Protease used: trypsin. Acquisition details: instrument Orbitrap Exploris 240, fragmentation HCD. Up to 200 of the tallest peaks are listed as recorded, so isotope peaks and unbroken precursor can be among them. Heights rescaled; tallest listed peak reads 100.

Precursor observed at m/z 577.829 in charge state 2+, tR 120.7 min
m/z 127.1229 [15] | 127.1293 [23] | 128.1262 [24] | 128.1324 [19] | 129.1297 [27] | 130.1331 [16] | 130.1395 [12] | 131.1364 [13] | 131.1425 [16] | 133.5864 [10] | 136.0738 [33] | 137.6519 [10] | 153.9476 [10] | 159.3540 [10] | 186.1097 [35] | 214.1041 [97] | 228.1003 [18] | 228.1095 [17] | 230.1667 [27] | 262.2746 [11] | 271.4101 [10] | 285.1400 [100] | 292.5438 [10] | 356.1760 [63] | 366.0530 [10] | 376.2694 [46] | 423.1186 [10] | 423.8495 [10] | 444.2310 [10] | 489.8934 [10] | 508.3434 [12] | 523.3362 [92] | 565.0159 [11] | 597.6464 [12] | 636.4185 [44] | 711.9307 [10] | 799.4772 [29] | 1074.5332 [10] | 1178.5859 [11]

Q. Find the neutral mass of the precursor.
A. 1153.643 Da, the result of (m/z minus 1.00728) times 2.

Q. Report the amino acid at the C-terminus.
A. Lysine, i.e. K.

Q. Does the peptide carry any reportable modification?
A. Yes. On the peptide: acetylation on the N-terminus and a TMT 6/10/11-plex tag on K7.

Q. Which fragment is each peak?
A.
* 376.2694 = y1
* 636.4185 = y3
* 285.1400 = b2
* 127.1229 = tag reporter
* 127.1293 = tag reporter
* 128.1262 = tag reporter
* 128.1324 = tag reporter
* 129.1297 = tag reporter
* 130.1331 = tag reporter
* 130.1395 = tag reporter
* 131.1364 = tag reporter
* 131.1425 = tag reporter

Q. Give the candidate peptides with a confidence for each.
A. [Acetyl]-LEFSFLK[TMT6plex] (90%)

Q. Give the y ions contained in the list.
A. y1 and y3.

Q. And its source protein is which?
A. Phosphatidylinositol glycan anchor biosynthesis, class B (Pigb, Q8BSC4), residues 2 to 8.

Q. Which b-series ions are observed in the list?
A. b2.

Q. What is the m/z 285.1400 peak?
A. That peak, m/z 285.1400, is b2: the first 2 residues (LE), charge 1+.